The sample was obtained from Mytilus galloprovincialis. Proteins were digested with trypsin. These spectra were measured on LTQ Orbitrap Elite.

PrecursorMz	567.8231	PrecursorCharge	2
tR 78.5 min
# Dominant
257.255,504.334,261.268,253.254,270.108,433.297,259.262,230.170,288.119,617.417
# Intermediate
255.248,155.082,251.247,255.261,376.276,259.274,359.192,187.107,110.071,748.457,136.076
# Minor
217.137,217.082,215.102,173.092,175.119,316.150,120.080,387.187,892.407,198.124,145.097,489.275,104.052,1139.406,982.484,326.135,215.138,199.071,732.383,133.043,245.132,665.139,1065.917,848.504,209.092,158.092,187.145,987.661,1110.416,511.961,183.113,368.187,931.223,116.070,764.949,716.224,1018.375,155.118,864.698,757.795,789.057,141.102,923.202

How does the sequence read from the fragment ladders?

In neutral form, the 2+ precursor at m/z 567.8231 has a mass of 1133.632 Da.

The y series goes from the C-terminus, and its starting value is water plus a proton (19.018):
y1 376.276: +357.258 = K(+229.16)
y2 433.297: +57.021 = G
y3 504.334: +71.037 = A
y4 617.417: +113.083 = L/I
y5 748.457: +131.040 = M
What is left from the last y ion to MH+: 386.18 = a gap, left open

b ladder from the N-terminus, baseline proton = 1.007:
b2 173.092: +172.085 = maybe A + T; order not shown
b3 288.119: +115.027 = D
b4 387.187: +99.068 = V

Sequence with mass gaps: {172.085}DVMLAGK[TMT6plex]. L is written for L/I.

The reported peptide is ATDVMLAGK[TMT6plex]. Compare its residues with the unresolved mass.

172.085: AT, 172.085 by calculation
Whole peptide: calculated 1133.632 Da, measured 1133.632.

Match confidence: 99%
Labelled peaks:
immonium M: 104.052
a2: 145.097
b2-H2O: 155.082
b2: 173.092
whole tag: 230.170
b3-H2O: 270.108
b3: 288.119
internal TDV: 316.150
a4: 359.192
y1: 376.276
b4: 387.187
y2: 433.297
y3: 504.334
y4: 617.417
y5: 748.457